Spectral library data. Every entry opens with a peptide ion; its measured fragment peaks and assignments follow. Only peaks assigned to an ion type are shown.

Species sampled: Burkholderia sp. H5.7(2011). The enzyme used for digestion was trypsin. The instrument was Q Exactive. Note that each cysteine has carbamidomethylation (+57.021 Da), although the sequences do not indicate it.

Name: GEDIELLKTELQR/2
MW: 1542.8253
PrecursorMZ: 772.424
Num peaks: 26
159.0770 118 a2
175.1194 307 y1
187.0716 205 b2
243.1353 141 IE internal
302.0986 788 b3
358.1636 130 EDI internal
387.1880 260 a4
415.1837 195 b4
416.2614 148 y3
500.8139 124 y8++
516.2350 99 a5
526.2171 121 b5-H2O
544.2271 292 b5
545.3064 155 y4
565.3331 147 y9++
621.8795 215 y10++
629.3166 85 a6
646.3530 791 y5
657.3101 187 b6
679.3882 220 y11++
763.4103 116 precursor-H2O++
770.3956 105 b7
774.4474 999 y6
887.5331 938 y7
1000.6179 622 y8
1129.6580 674 y9
Confidence in the match: very strong, 99%

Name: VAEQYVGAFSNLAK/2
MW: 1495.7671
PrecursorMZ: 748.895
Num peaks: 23
120.0812 144 imm F
129.0662 161 GA internal
129.1027 218 y1-H2O
136.0759 283 imm Y
143.1182 412 a2
147.1130 149 y1
171.1131 683 b2
201.0876 243 AE internal
218.1502 152 y2
240.0983 351 EQ-H2O internal
258.1089 414 EQ internal
264.1348 113 QY-CO internal
292.1294 137 QY internal
300.1559 279 b3
329.1461 326 AEQ internal
391.1994 121 QYV internal
428.2107 188 b4
492.2076 155 AEQY internal
532.3094 247 y5
679.3782 222 y6
807.4373 999 y8
906.5045 527 y9
1069.5724 246 y10
Confidence in the match: very strong, 99%

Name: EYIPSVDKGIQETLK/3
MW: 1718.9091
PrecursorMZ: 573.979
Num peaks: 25
129.1026 419 y1-H2O
130.0867 169 y1-NH3
136.0759 215 imm Y
147.1130 321 y1
157.0975 177 PS-CO internal
167.0816 136 PS-H2O internal
185.0923 310 PS internal
244.1304 86 DK internal
260.1973 124 y2
265.1185 999 a2
266.1509 123 PSV-H2O internal
275.1030 204 b2-H2O
284.1610 85 PSV internal
293.1134 563 b2
361.2443 114 y3
399.1885 232 PSVD internal
438.9138 178 y12+++
527.2838 83 PSVDK internal
565.8270 91 y10++
609.3412 265 y11++
618.3458 131 y5
657.8681 548 y12++
788.4517 358 y7
916.5463 156 y8
1031.5773 179 y9
Confidence in the match: very strong, 99%

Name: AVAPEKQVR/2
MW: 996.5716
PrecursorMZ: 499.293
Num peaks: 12
70.0657 371 imm P
72.0814 112 imm V
84.0812 128 imm K-NH3
143.1182 559 a2
171.1131 640 b2
242.1498 89 b3
378.7209 999 y6++
414.2392 581 y7++
530.3417 170 y4
659.3790 105 y5
756.4351 668 y6
827.4741 343 y7
Confidence in the match: strong, 95%

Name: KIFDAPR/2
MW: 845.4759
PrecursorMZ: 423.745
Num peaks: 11
70.0658 284 imm P
84.0811 999 imm K-NH3
86.0967 688 imm L/I
120.0809 153 imm F
175.1188 293 y1
242.1865 53 b2
255.1442 51 y2-NH3
343.2084 434 y3
458.2339 73 y4
605.3026 852 y5
718.3873 337 y6
Confidence in the match: very strong, 99%